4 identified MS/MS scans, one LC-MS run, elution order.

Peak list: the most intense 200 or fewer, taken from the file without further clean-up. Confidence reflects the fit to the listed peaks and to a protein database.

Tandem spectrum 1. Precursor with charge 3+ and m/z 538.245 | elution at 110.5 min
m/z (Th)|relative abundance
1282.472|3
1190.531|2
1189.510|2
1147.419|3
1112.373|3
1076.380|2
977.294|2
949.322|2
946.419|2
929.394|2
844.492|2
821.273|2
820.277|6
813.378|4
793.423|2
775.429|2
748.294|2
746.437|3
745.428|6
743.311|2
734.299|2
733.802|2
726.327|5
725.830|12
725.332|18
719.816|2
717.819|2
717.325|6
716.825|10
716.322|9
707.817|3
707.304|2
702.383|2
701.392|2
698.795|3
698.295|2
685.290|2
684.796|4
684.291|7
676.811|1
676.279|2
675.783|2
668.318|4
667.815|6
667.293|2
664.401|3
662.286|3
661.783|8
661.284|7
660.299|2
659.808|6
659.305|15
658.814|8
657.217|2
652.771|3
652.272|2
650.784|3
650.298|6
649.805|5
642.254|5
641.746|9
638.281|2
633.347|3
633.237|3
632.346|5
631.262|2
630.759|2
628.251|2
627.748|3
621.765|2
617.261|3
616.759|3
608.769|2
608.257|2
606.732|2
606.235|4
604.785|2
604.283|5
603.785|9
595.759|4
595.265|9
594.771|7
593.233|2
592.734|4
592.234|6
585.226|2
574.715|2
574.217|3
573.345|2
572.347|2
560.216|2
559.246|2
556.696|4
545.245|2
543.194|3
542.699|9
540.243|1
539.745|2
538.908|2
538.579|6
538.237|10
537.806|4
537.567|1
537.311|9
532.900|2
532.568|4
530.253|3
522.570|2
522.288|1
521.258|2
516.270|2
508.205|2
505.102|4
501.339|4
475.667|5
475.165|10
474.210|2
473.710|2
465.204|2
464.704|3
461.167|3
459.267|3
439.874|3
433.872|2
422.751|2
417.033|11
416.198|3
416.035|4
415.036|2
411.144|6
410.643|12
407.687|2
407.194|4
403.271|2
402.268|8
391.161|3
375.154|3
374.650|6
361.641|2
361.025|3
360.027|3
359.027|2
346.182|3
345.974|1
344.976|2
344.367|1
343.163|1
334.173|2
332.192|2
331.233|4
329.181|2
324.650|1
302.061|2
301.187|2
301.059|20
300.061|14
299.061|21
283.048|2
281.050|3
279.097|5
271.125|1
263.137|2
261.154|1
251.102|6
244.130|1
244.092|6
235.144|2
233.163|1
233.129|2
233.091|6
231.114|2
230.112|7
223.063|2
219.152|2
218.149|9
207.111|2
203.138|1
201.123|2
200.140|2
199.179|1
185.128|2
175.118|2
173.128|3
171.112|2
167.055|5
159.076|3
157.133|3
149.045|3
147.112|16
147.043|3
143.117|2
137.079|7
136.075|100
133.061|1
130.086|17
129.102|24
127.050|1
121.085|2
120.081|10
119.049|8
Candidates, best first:
  YDQFIDEYVALAK, carrying a calcium ion in place of two protons (+37.947 Da) at an undetermined site, 0.90
Precursor neutral mass: 1611.713 Da
Ion assignments:
mz,ion
120.081,Imm-F
121.085,Imm-F isotope
129.102,y1-H2O+
130.086,y1-NH3+
136.075,Imm-Y
137.079,Imm-Y isotope
143.117,internal-VA-CO
147.112,y1+
157.133,internal-AL-CO
171.112,internal-VA
185.128,internal-AL
200.140,y2-H2O+
201.123,y2-NH3+
218.149,y2+
219.152,y2+ isotope
235.144,internal-YV-CO
244.092,internal-DQ
251.102,a2+
263.137,internal-YV
279.097,b2+
331.233,y3+
334.173,internal-YVA
391.161,internal-DQF
402.268,y4+
403.271,y4+ isotope
464.704,y8-H2O++
465.204,y8-H2O++ isotope
473.710,y8++
474.210,y8++ isotope
501.339,y5+
530.253,y9++
532.568,p-NH3+++
532.900,p-NH3+++ isotope
603.785,y10++
604.283,y10++ isotope
604.785,y10++ 2nd isotope
658.814,y11-H2O++
659.305,y11-NH3++
659.808,y11-NH3++ isotope
664.401,y6+
667.815,y11++
668.318,y11++ isotope
716.322,y12-H2O++
716.825,y12-NH3++
717.325,y12-NH3++ isotope
725.332,y12++
725.830,y12++ isotope
726.327,y12++ 2nd isotope
775.429,y7-H2O+
820.277,b6+
821.273,b6+ isotope
929.394,y8-NH3+
946.419,y8+
949.322,b7+
1112.373,b8+
1282.472,b10+

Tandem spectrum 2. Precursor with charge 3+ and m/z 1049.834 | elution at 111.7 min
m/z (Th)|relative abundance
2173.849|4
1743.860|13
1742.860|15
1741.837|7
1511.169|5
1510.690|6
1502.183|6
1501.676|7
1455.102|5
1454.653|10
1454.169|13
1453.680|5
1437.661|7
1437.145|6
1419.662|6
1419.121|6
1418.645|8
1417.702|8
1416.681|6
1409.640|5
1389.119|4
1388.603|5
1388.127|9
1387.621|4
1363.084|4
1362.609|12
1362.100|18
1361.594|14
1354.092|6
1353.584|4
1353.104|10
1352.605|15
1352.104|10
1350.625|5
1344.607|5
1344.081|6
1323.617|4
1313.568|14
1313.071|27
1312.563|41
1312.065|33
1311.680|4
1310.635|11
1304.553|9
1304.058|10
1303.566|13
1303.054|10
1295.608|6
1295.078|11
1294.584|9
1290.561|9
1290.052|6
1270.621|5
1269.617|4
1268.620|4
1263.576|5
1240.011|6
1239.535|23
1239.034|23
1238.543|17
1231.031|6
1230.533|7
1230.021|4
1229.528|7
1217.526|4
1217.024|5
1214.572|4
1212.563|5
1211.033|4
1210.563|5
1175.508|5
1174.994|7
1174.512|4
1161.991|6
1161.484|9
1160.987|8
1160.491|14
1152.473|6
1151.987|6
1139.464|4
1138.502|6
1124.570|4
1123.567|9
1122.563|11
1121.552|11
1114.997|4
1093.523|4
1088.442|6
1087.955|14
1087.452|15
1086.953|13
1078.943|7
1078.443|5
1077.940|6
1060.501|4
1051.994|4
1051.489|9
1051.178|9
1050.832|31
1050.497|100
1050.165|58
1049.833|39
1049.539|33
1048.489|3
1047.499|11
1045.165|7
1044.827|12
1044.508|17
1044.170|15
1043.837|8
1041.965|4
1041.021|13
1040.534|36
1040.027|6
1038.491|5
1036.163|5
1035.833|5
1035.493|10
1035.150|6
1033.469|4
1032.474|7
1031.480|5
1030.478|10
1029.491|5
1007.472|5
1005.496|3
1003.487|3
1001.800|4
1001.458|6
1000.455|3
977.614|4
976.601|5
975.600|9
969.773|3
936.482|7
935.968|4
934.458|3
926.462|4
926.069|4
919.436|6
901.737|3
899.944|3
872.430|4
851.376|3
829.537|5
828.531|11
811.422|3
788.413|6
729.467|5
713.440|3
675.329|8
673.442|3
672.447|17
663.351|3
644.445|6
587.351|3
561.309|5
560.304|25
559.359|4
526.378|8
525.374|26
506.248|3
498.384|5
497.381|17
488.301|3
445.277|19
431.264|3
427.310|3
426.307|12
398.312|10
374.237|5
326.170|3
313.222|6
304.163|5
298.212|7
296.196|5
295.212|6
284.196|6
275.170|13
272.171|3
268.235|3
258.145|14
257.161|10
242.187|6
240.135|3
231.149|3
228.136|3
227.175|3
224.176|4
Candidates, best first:
  KLALVFGVFPESGQNATSTDQMLDDAVQK with a calcium ion in place of two protons (+37.947 Da); the site is not settled, 0.90
Precursor neutral mass: 3146.480 Da
Ion assignments:
mz,ion
224.176,b2-H2O+
228.136,internal-VQ
242.187,b2+
257.161,y2-H2O+
258.145,y2-NH3+
275.170,y2+
284.196,internal-ALV
295.212,b3-H2O+
296.196,b3-NH3+
298.212,internal-LAL
304.163,internal-VFG
313.222,b3+
374.237,y3+
398.312,a4+
426.307,b4+
427.310,b4+ isotope
431.264,internal-ALVF
445.277,y4+
488.301,b9++
497.381,a5+
498.384,a5+ isotope
525.374,b5+
526.378,b5+ isotope
560.304,y5+
561.309,y5+ isotope
644.445,a6+
672.447,b6+
675.329,y6+
729.467,b7+
788.413,y7+
828.531,b8+
829.537,b8+ isotope
919.436,y8+
934.458,b18-NH3++
975.600,b9+
976.601,b9+ isotope
1029.491,y9-H2O+
1030.478,y9-NH3+
1031.480,y9-NH3+ isotope
1043.837,p-H2O+++
1044.170,p-H2O+++ isotope
1044.508,p-H2O+++ 2nd isotope
1047.499,y9+
1049.833,p+++
1050.165,p+++ isotope
1050.497,p+++ 2nd isotope
1050.832,p+++ 3rd isotope
1077.940,y20-H2O++
1078.443,y20-H2O++ isotope
1078.943,y20-H2O++ 2nd isotope
1086.953,y20++
1087.452,y20++ isotope
1087.955,y20++ 2nd isotope
1151.987,y21-NH3++
1160.491,y21++
1160.987,y21++ isotope
1161.484,y21++ 2nd isotope
1161.991,y21++ 3rd isotope
1229.528,y23-H2O++
1230.021,y23-H2O++ isotope
1230.533,y23-H2O++ 2nd isotope
1231.031,y23-H2O++ 3rd isotope
1238.543,y23++
1263.576,y11+
1294.584,b24++
1295.078,b24++ isotope
1303.054,y24-H2O++
1303.566,y24-H2O++ isotope
1304.058,y24-H2O++ 2nd isotope
1304.553,y24-H2O++ 3rd isotope
1312.065,y24++
1312.563,y24++ isotope
1313.071,y24++ 2nd isotope
1313.568,y24++ 3rd isotope
1350.625,y12+
1352.104,b25++
1352.605,b25++ isotope
1353.104,b25++ 2nd isotope
1361.594,y25++
1362.100,y25++ isotope
1362.609,y25++ 2nd isotope
1387.621,b26++
1388.127,b26++ isotope
1409.640,y26-NH3++
1437.145,b27++
1453.680,y27++
1501.676,y28-NH3++
1502.183,y28-NH3++ isotope

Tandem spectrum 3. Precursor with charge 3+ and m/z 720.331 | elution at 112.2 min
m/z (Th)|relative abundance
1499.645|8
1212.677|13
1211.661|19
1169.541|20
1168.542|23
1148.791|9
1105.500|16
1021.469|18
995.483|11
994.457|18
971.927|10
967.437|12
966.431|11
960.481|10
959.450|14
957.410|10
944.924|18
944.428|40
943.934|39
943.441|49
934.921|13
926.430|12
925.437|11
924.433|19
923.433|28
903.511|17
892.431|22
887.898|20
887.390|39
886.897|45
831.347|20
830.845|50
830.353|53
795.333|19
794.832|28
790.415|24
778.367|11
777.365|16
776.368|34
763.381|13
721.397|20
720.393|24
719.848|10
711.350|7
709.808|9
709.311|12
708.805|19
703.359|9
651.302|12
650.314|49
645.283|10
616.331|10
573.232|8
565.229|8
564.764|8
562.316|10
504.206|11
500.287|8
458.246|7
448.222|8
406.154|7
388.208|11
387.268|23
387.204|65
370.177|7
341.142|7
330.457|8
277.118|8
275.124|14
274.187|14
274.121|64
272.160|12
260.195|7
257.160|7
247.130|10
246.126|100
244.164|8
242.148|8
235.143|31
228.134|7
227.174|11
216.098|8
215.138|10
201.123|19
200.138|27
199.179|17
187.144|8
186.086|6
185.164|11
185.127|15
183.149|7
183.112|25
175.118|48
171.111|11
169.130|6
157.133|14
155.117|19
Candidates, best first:
  C[+57.0215]LLIAGDVGDEAFC[+57.0215]NDIVR with a sodium ion in place of a proton (+21.982 Da); the site is not settled, 0.90
Precursor neutral mass: 2157.971 Da
Ion assignments:
mz,ion
157.133,internal-IA-CO
175.118,y1+
185.127,internal-IA
199.179,internal-LL-CO
227.174,internal-LL
242.148,internal-IAG
246.126,a2+
247.130,a2+ isotope
257.160,y2-NH3+
274.121,b2+
274.187,y2+
275.124,b2+ isotope
387.204,b3+
387.268,y3+
388.208,b3+ isotope
500.287,b4+
616.331,y5+
708.805,y12++
709.311,y12++ isotope
709.808,y12++ 2nd isotope
776.368,y6+
777.365,y6+ isotope
778.367,y6+ 2nd isotope
794.832,y14++
795.333,y14++ isotope
830.353,y15++
886.897,y16++
923.433,y7+
924.433,y7+ isotope
925.437,y7+ 2nd isotope
934.921,y17-NH3++
943.441,y17++
994.457,y8+
1105.500,y9-H2O+

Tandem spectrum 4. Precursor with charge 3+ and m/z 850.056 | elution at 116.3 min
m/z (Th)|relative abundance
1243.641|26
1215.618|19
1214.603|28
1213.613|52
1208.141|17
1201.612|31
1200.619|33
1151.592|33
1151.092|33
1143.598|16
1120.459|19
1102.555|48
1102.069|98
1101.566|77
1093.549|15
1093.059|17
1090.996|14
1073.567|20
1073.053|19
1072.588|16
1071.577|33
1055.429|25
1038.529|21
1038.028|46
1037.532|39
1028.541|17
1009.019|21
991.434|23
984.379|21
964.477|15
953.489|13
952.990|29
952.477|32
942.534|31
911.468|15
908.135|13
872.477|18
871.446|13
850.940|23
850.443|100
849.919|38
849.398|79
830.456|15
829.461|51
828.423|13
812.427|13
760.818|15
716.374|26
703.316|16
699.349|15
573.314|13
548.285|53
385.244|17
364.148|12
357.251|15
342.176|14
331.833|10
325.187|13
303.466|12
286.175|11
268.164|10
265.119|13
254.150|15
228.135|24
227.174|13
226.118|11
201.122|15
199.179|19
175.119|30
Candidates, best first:
  RISMLDLLEEYEAC[+57.0215]EM[+15.9949]PFER at M+1, 0.99
Monoisotopic mass: 2546.1491 Da; Bonds covered: 10 of 19; Precursor neutral mass: 2547.146 Da (M+1 peak)
Ion assignments:
mz,ion
175.119,y1+
226.118,y3++
364.148,internal-YEA
548.285,y4+
699.349,b6-NH3+
716.374,b6+
812.427,b7-NH3+
829.461,b7+
942.534,b8+
984.379,y7+
991.434,b16-H2O++
1055.429,y8+
1071.577,b9+
1072.588,b9+ isotope
1200.619,b10+
1201.612,b10+ isotope

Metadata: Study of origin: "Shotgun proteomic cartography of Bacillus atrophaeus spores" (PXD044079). This one is from Bacillus atrophaeus ATCC 9372. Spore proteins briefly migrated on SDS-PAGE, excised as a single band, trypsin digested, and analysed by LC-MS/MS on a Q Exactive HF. The sample: strain: ATCC 9372; material: spores; extract: SDS-PAGE single band, trypsin digest. The digesting enzyme was trypsin. Instrument of acquisition: Q Exactive HF.